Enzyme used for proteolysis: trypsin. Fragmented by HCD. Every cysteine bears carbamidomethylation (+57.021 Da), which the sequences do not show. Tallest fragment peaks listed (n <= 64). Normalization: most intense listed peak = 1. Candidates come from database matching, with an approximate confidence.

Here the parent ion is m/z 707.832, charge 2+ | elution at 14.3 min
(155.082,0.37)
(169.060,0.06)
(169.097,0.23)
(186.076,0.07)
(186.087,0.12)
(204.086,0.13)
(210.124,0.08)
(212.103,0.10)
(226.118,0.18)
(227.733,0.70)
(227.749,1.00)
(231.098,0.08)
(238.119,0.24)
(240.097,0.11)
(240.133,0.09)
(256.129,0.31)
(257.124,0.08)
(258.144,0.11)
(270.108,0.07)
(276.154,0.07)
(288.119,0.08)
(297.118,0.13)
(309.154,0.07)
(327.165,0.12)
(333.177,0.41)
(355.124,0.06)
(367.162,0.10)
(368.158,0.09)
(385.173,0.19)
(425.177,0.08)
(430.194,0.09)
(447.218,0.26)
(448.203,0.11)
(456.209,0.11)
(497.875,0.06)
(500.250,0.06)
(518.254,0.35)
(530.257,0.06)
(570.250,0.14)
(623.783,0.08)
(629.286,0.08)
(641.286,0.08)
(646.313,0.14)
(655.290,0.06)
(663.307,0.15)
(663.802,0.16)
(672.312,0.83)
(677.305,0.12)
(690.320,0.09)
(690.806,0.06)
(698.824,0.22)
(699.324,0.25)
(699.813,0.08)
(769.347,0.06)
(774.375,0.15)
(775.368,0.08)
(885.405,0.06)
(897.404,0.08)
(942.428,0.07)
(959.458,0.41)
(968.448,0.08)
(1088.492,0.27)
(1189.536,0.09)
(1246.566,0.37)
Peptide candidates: {"APGTEGQQQANGEK": 0.99}
PTMs: none; Share of listed intensity explained: 68%; Cleavages seen: 11 of 13; Precursor neutral mass: 1413.649 Da; Residues whose order the peaks leave open: G6-Q7, E13-K14
Peaks accounted for: y13^2+ at 672.312, y3 at 333.177, y9 at 959.458, y12 at 1246.566, internal PG at 155.082, y5 at 518.254, internal PGT at 256.129, y10 at 1088.492, y4 at 447.218, prec-NH3^2+ at 699.324, internal PGT-H2O at 238.119, b2 at 169.097, prec-H2O^2+ at 698.824, internal PGTE at 385.173, b3 at 226.118, y13-NH3^2+ at 663.802, y13-H2O^2+ at 663.307, y7 at 774.375, internal PGTEGQ at 570.250, y6 at 646.313, internal GQ at 186.087, b4 at 327.165, b5 at 456.209, y2-H2O at 258.144, y11 at 1189.536, y4-NH3 at 430.194, b10 at 968.448, y12^2+ at 623.783, internal GTE at 288.119, internal TE at 231.098, internal QQ at 257.124, b9 at 897.404, b7 at 641.286, y6-NH3 at 629.286, y2 at 276.154, b4-H2O at 309.154, y9-NH3 at 942.428, internal GTE-H2O at 270.108, y8-NH3 at 885.405, y5-H2O at 500.250, b8 at 769.347